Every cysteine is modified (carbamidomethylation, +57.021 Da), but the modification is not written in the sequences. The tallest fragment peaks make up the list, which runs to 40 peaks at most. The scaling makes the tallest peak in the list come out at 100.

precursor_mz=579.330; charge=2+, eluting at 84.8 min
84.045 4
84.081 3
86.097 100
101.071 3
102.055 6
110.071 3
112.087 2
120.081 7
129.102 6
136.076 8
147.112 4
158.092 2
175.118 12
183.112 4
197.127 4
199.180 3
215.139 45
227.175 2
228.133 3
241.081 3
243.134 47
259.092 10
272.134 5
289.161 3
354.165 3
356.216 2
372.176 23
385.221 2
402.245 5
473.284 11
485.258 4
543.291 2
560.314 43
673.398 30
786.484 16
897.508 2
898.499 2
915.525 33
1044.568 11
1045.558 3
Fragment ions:
m/z 84.05: Imm-E-H2O
m/z 86.10: Imm-L/I
m/z 102.06: Imm-E
m/z 112.09: Imm-R-NH3
m/z 158.09: y1-NH3
m/z 175.12: y1
m/z 199.18: LL-CO internal
m/z 215.14: a2
m/z 227.18: LL internal
m/z 228.13: LN internal
m/z 241.08: EE-H2O internal
m/z 243.13: b2
m/z 259.09: EE internal
m/z 272.13: y2-NH3
m/z 289.16: y2
m/z 354.17: b3-H2O
m/z 356.22: ELL internal
m/z 372.18: b3
m/z 385.22: y3-NH3
m/z 402.25: y3
m/z 473.28: y4
m/z 485.26: b4
m/z 543.29: y5-NH3
m/z 560.31: y5
m/z 673.40: y6
m/z 786.48: y7
m/z 897.51: y8-H2O
m/z 898.50: y8-NH3
m/z 915.53: y8
m/z 1044.57: y9
m/z 1045.56: y9 isotope
Interpretation: IEELLSALNR 99%
Mods: none
Calculated monoisotopic mass: 1156.6452 Da
Measured neutral mass: 1156.645 Da
Residues whose order the peaks leave open: none

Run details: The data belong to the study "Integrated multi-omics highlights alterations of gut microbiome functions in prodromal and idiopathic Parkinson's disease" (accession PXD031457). Multi-omics study (metagenomics, metatranscriptomics, metabolomics and metaproteomics) of fecal microbiomes from people with Parkinson's disease, people with idiopathic REM sleep behaviour disorder (a prodrome of Parkinson's disease) and healthy controls. These runs are label-free metaproteomics of stool samples, aimed at functional differences of the gut microbiome between the groups. Recorded for this sample: organism: human gut metagenome; material: feces. Peptides were generated by digestion with trypsin. Measured on Q Exactive HF.